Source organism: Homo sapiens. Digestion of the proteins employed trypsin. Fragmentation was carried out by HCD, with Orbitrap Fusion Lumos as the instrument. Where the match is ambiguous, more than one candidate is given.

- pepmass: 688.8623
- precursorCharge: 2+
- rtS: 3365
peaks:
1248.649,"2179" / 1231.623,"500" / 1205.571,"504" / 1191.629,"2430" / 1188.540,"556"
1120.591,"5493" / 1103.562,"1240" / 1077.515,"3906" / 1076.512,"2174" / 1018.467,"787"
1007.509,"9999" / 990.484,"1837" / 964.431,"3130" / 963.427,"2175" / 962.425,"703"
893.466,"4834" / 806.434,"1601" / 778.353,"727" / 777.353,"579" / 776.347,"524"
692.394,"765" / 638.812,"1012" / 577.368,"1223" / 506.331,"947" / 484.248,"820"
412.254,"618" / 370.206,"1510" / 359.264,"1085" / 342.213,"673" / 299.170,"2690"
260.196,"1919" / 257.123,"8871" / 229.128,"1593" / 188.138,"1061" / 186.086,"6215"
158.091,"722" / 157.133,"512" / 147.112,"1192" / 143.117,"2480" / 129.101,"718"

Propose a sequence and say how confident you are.
(+57.02)-AGALNSNDAFVLK (confidence 90%)

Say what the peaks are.
- y1-18, 129.101
- y1, 147.112
- a2, 158.091
- b2, 186.086
- a3, 229.128
- b3, 257.123
- y2, 260.196
- int. ALN, 299.170
- a4, 342.213
- y3, 359.264
- b4, 370.206
- b5, 484.248
- y4, 506.331
- y5, 577.368
- y6, 692.394
- y7, 806.434
- y8, 893.466
- y9-17, 990.484
- y9, 1007.509
- y10-17, 1103.562
- y10, 1120.591
- y11, 1191.629
- y12-17, 1231.623
- y12, 1248.649

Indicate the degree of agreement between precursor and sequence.
The m/z calculates to 688.8621, so the error is +0.3 ppm.

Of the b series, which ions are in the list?
b2, b3, b4 and b5.

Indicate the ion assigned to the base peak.
The peak at m/z 1007.509 is y9: the last 9 residues (NSNDAFVLK), charge 1+.

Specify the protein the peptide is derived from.
Gelsolin (GSN, P06396), residues 585 to 597; it is shared, with other genes numbering 1.